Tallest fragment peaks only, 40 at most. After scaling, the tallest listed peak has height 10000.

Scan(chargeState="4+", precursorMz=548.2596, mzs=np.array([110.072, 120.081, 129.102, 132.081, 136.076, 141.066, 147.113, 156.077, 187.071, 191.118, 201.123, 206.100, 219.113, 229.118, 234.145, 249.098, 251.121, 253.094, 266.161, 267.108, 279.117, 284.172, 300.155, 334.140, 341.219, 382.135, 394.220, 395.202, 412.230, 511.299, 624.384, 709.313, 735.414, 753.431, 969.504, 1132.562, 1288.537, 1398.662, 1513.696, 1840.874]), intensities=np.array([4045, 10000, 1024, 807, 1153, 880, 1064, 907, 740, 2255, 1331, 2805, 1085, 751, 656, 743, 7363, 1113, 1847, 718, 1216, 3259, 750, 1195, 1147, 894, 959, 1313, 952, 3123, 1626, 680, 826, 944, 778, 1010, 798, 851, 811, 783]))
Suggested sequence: MFADLVDHEYSEEIVQHK
Conf.: 0.99
Alternatives: none close
PTMs: none
Calculated mass: 2189.0099 Da
Error: -0.3 ppm
Matched intensity: 88%
Order taken from the database: M1-F2, D4-V6, H8-E9, S11-E12
Annotated peaks:
110.072,Imm-H
120.081,Imm-F
129.102,y1-H2O
136.076,Imm-Y
147.113,y1
187.071,int AD
191.118,int FA-CO
201.123,int DL-CO
219.113,int FA
229.118,int DL
249.098,int HE-H2O
251.121,a2
253.094,int DH
266.161,y2-H2O
267.108,int HE
279.117,b2
284.172,y2
300.155,int ADL
334.140,int FAD
341.219,int IVQ
382.135,int DHE
394.220,y3-H2O
395.202,y3-NH3
412.230,y3
511.299,y4
624.384,y5
735.414,y6-H2O
753.431,y6
969.504,y8
1132.562,y9
1398.662,y11
1513.696,y12
1840.874,y15

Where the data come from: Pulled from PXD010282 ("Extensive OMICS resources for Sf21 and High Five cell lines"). Species in the dataset: Spodoptera frugiperda and Trichoplusia ni. Sample details: strain: Sf21; material: cells; extract: tryptic peptides, high pH reversed-phase prefractionated; method: MaxQuant Andromeda peak list, HCD FTMS. Enzymatic digestion was performed using trypsin. Where isotope peaks gave a fragment's charge, it was converted to its singly charged m/z.